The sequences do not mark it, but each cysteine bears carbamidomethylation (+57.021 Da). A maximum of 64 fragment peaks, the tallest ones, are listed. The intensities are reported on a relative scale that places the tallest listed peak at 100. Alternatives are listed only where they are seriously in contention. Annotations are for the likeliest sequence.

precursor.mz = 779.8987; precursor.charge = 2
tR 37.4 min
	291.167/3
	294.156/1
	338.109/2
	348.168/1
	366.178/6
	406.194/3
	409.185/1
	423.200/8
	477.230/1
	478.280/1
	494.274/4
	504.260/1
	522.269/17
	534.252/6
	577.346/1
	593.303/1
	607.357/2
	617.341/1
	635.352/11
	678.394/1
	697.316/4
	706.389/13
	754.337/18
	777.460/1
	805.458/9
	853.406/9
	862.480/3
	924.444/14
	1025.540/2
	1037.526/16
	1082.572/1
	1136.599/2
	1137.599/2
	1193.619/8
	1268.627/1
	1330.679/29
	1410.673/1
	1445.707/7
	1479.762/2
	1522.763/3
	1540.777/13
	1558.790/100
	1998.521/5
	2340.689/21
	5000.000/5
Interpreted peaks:
  291.17 y3 +SGK
  406.19 y4 +D
  477.23 y5 +A
  534.25 y6 +G
  697.32 y7 +Y
  754.34 y8 +G
  853.41 y9 +V
  924.44 y10 +A
  1037.53 y11 +L
  1136.60 y12 +V
  1193.62 y13 +G
  1330.68 y14 +H
  1445.71 y15 +D
  366.18 b3 +LDH
  423.20 b4 +G
  522.27 b5 +V
  635.35 b6 +L
  706.39 b7 +A
  805.46 b8 +V
  862.48 b9 +G
  1025.54 b10 +Y
  1082.57 b11 +G
  1268.63 b13 +AD
  348.17 b3-H2O
  504.26 b5-H2O
  617.34 b6-H2O
  494.27 a5
  607.36 a6
  678.39 a7
  777.46 a8
  1558.79 precursor
  294.16 HGV internal
  409.19 DHGV internal
  1137.60 y12 iso1
Proposed peptides:
  LDHGVLAVGYGADSGK	near certain
Formula: C68H107N19O23
Mass error: +2.6 ppm
Cleavages seen: 13 of 15

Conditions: The sample was sourced from Adineta vaga. Sample conditions: material: whole animal soluble protein extract. Enzymatic digestion was performed using trypsin. The instrument was timsTOF Pro.